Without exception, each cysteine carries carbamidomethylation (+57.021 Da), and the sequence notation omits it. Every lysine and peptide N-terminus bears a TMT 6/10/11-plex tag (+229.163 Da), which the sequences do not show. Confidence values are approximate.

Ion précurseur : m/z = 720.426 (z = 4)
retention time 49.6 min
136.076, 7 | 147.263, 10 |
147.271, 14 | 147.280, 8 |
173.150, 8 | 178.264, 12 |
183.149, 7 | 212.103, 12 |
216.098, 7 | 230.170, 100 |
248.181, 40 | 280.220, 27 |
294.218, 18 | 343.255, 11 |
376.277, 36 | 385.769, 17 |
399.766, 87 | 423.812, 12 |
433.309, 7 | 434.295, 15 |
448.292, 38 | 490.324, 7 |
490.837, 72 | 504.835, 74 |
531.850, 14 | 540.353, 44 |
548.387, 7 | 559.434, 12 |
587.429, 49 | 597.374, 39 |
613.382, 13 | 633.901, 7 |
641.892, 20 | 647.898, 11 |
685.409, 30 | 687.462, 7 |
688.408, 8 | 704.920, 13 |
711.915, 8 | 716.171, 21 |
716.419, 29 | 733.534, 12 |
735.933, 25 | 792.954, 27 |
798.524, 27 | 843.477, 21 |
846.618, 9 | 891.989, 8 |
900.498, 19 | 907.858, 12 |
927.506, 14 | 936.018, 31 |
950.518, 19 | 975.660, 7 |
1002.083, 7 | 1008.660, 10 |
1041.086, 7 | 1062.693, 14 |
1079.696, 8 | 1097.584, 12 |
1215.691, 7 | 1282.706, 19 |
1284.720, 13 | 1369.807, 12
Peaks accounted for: {"y1": 376.277, "y2": 733.534, "y3": 846.618, "y3++": 423.812, "y4": 975.660, "y5": 1062.693, "y5++": 531.850, "y6++": 613.382, "y7++": 641.892, "y8": 1369.807, "y8++": 685.409, "y9++": 735.933, "y10++": 792.954, "y11++": 843.477, "y12++": 900.498, "y13++": 936.018, "y15++": 1041.086, "b1": 587.429, "b1++": 294.218, "b3": 798.524, "b3++": 399.766, "b4++": 448.292, "b5": 1008.660, "b5++": 504.835, "b6": 1079.696, "b6++": 540.353, "b7++": 597.374, "b8++": 647.898, "b9++": 704.920, "y12-NH3++": 891.989, "y13-NH3++": 927.506, "a1": 559.434, "precursor-NH3++++": 716.171, "PN internal": 212.103, "NT internal": 216.098, "imm. Y": 136.076, "intact tag": 230.170, "precursor-NH3++++ isotope": 716.419}
Assignment: KPNPLANTNTSGYSELKK [near certain]
Monoisotopic mass: 2877.6735 Da | Explained intensity: 71% | Backbone bonds with an ion: 16 of 17 | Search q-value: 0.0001 | Protein: E3 ubiquitin-protein ligase (Trip12, A0A9J7JCS4) | Species: Cricetulus griseus

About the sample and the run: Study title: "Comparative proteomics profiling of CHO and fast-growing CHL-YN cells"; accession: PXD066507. Sample: Cricetulus griseus. The sample: tmt channels: CHO-K1-IgG cells, CHL-YN-IgG cells, lung tissue (triplicates); fraction: 24. Peptides were generated by digestion with trypsin. Fragment spectra were generated by HCD and measured on Orbitrap Fusion Lumos.